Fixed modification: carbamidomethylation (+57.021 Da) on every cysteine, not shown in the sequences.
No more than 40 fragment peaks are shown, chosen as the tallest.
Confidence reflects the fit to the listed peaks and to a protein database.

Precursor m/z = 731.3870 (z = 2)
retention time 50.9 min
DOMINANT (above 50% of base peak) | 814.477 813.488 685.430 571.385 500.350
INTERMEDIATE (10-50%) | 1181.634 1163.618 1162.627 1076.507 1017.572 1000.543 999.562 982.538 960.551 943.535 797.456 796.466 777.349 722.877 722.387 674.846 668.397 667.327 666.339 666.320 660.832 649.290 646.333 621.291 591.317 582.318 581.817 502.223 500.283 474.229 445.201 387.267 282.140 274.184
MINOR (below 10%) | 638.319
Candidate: unidentified

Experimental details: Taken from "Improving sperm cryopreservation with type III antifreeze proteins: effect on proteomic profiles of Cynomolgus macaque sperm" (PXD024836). Sample conditions: organism: Macaca fascicularis; material: sperm. Enzyme used for proteolysis: trypsin. What were the spectra measured on? timsTOF Pro.